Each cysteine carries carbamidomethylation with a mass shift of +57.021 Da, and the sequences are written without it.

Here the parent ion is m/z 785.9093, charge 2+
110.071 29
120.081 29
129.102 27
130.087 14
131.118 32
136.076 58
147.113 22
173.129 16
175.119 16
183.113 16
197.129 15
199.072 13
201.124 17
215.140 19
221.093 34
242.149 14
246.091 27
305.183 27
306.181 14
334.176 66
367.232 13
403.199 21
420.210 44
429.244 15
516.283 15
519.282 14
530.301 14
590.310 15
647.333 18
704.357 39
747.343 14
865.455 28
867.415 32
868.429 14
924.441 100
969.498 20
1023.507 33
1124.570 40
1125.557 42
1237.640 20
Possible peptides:
1) YGIITVGYGGAVDTGK (99%)
Molecular formula: C71H111N17O23 | Theoretical neutral mass: 1569.8039 Da | Error: +0.1 ppm | Share of listed intensity explained: 69% | Bond coverage: 13 of 15 | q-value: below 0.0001 | Order not shown by the fragments: Y1-G2, T14-G15
Peak identities:
ion	m/z
y10	924.441
b3	334.176
immonium Y	136.076
y4	420.210
y12	1124.570
y8	704.357
b2	221.093
y11	1023.507
y9	867.415
y1-H2O	129.102
y3	305.183
y1	147.113
y13	1237.640
IT internal	215.140
y7	647.333
TV internal	201.124
TV-CO internal	173.129
TV-H2O internal	183.113
IT-H2O internal	197.129
y6	590.310
b4-H2O	429.244
y5	519.282
b5-H2O	530.301
a3	306.181
y1-NH3	130.087

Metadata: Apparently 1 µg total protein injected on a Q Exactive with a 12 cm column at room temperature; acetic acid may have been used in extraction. The proteins underwent trypsin digestion. Note that fragmentation was by HCD.